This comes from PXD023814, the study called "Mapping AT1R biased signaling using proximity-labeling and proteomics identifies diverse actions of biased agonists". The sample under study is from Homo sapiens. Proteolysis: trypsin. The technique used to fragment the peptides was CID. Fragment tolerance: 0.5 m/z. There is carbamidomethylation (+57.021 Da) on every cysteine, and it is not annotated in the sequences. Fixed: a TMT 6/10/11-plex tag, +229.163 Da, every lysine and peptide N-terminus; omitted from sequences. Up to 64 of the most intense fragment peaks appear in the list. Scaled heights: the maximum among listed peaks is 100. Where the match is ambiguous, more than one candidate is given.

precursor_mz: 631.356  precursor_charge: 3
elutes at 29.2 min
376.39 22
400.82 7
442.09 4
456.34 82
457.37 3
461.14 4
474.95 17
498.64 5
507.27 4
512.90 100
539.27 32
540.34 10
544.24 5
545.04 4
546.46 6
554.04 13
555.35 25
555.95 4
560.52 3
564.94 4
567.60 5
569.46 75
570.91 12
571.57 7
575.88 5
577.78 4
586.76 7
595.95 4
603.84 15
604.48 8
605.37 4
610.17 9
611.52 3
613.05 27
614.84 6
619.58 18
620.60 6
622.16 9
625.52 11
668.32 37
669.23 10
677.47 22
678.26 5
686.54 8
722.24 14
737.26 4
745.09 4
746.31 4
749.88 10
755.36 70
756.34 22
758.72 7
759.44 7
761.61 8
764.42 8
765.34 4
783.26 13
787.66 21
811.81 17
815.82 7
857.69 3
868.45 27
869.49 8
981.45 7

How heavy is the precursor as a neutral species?
1891.046 Da, from (m/z − 1.00728) × 3.

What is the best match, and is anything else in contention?
LESSHQLISEYK
Confidence: very strong, 99%
Alternative assignments: -

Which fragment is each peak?
456.34 is b6²⁺, 512.90 is b7²⁺, 539.27 is y2, 540.34 is y2 isotope, 555.35 is y7²⁺, 569.46 is b8²⁺, 603.84 is b9-H2O²⁺, 613.05 is b9²⁺, 625.52 is prec-H2O³⁺, 668.32 is y3, 669.23 is y3 isotope, 677.47 is b10²⁺, 749.88 is b11-H2O²⁺, 755.36 is y4, 756.34 is y4 isotope, 783.26 is b5, 868.45 is y5, 869.49 is y5 isotope, 981.45 is y6